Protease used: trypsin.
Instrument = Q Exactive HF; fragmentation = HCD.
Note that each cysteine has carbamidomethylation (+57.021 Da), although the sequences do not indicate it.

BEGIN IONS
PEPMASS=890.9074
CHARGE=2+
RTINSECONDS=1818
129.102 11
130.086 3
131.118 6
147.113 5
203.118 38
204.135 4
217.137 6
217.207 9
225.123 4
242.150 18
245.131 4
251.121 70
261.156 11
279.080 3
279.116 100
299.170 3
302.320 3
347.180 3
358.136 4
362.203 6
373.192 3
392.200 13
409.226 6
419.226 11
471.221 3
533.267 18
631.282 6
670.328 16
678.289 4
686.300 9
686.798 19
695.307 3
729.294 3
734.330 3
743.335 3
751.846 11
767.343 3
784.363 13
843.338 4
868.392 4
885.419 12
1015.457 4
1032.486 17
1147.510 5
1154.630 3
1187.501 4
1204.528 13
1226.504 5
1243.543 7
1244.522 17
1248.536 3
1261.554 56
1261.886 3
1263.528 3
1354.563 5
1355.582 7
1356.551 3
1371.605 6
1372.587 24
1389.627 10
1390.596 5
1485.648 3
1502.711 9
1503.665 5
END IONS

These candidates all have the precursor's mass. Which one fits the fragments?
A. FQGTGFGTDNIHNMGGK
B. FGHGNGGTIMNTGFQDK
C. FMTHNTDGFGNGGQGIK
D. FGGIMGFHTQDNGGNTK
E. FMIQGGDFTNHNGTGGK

E.

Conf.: 99%
Peaks accounted for: 147.11 (y1 +K), 204.14 (y2 +G), 261.16 (y3 +G), 362.20 (y4 +T), 419.23 (y5 +G), 533.27 (y6 +N), 670.33 (y7 +H), 784.36 (y8 +N), 885.42 (y9 +T), 1032.49 (y10 +F), 1147.51 (y11 +D), 1204.53 (y12 +G), 1261.55 (y13 +G), 631.28 (y13++), 1389.63 (y14 +Q), 695.31 (y14++), 1502.71 (y15 +I), 751.85 (y15++), 279.12 (b2 +FM), 392.20 (b3 +I), 1248.54 (b11), 129.10 (y1-H2O), 130.09 (y1-NH3), 767.34 (y8-NH3), 868.39 (y9-NH3), 1015.46 (y10-NH3), 1187.50 (y12-NH3), 1243.54 (y13-H2O), 1244.52 (y13-NH3), 1371.61 (y14-H2O), 1372.59 (y14-NH3), 686.30 (y14-H2O++), 686.80 (y14-NH3++), 1485.65 (y15-NH3), 743.34 (y15-NH3++), 251.12 (a2), 217.14 (MI-CO internal), 242.15 (IQ internal), 245.13 (MI internal), 299.17 (IQG internal), 358.14 (QGGD internal), 373.19 (MIQ internal)